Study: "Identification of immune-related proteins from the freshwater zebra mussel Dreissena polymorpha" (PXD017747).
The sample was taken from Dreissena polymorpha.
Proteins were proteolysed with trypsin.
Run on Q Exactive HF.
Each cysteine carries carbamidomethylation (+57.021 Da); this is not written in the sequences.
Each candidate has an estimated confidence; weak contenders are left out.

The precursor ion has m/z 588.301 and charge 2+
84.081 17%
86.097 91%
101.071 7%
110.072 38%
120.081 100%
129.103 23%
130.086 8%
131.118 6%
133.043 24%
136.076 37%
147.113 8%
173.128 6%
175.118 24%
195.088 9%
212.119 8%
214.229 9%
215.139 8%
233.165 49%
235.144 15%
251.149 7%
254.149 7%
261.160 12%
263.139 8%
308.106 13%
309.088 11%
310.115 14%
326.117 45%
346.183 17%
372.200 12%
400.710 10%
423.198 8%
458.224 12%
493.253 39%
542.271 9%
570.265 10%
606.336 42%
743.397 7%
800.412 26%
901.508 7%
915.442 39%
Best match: FLDGHLFGNR (very high)
Modified residues: none | Chemical formula: C54H78N16O14 | Share of listed intensity explained: 68% | Backbone bonds with an ion: 7 of 9 | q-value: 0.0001 | From protein: Fibrinogen C-terminal domain-containing protein (DPMN_055730, A0A9D4CR96) | Precursor neutral mass: 1174.587 Da
Fragment ions: {"imm. L/I": 86.097, "imm. H": 110.072, "imm. F": 120.081, "y1": 175.118, "int GH": 195.088, "a2": 233.165, "int HL": 251.149, "b2": 261.160, "int DGH": 310.115, "y3": 346.183, "y6 2+": 372.200, "y7 2+": 400.710, "int LDGH": 423.198, "y8 2+": 458.224, "y4": 493.253, "a5": 542.271, "b5": 570.265, "y5": 606.336, "y6": 743.397, "y7": 800.412, "y8": 915.442}